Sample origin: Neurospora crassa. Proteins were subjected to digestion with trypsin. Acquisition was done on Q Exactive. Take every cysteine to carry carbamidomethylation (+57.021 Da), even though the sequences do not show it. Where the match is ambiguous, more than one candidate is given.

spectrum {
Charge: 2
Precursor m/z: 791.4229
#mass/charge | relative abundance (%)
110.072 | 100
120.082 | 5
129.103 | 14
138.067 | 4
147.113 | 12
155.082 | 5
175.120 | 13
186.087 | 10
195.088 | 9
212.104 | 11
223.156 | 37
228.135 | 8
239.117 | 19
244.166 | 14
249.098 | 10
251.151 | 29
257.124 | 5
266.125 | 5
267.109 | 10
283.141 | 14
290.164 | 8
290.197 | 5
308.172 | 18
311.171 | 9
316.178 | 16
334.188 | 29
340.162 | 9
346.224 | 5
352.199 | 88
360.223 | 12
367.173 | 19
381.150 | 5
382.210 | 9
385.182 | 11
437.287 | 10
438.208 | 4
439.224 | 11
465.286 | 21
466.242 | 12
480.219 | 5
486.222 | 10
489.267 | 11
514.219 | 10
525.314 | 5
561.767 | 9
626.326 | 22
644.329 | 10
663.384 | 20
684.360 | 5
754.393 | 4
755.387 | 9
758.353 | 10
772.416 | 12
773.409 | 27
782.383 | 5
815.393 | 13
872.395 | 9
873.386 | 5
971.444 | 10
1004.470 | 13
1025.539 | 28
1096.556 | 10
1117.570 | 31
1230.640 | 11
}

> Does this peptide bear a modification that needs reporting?
No, none to report.

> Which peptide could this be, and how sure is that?
LTHILNTYHENVK, 99%

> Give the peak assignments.
imm(H) at 110.072; y1-H2O at 129.103; y1 at 147.113; b3-H2O at 334.188; b3 at 352.199; y3 at 360.223; internal-HEN at 381.150; a4 at 437.287; b4 at 465.286; internal-HENV at 480.219; y4 at 489.267; y5 at 626.326; y11 2+ at 684.360; y8 at 1004.470; y9 at 1117.570; y10 at 1230.640